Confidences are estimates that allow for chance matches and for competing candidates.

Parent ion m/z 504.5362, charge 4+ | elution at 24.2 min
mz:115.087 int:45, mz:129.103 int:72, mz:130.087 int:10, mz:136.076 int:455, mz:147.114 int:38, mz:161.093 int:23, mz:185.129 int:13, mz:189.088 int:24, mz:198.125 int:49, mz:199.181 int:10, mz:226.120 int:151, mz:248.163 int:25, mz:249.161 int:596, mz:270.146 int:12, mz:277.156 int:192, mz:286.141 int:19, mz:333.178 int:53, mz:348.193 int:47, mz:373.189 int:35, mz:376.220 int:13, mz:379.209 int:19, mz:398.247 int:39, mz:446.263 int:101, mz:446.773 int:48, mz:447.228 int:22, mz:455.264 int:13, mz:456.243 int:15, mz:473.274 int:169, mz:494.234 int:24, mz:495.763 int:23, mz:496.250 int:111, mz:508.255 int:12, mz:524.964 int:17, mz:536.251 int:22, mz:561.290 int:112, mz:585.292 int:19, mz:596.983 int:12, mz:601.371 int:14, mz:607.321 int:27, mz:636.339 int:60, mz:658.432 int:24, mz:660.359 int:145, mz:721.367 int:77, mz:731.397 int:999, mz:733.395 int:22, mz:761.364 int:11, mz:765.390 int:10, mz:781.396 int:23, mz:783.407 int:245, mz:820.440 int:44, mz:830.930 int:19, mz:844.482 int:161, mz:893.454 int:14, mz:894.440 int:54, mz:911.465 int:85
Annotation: 147.114 y1 +K; 601.371 y6; 781.396 y15++; 830.930 y16++ +V; 596.983 y17+++ +K; 508.255 b9++; 129.103 y1-H2O; 130.087 y1-NH3; 585.292 b11-H2O++; 199.181 a2
Hits:
* ILKVSEDDDTAVKIINGGK - possible, 45%
* ILKVSEDDDTAVKLINGGK - possible, 45%
I/L variants: identical fragment masses.
Probable second peptide in the scan: YLAVDLGEK (2+, m/z 504.28): 277.156 b2; 333.178 y3; 348.193 b3; 446.263 y4; 561.290 y5; 660.359 y6; 731.397 y7; 844.482 y8

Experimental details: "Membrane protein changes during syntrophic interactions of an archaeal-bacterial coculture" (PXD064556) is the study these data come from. Organisms in this study: Nitratidesulfovibrio vulgaris str. Hildenborough and Methanococcus maripaludis S2. Sample details: material: whole cells; medium: CCMA medium, anaerobic, 37 °C; time: stationary phase. The proteins were cleaved with trypsin. Setup: Orbitrap Exploris 480, HCD.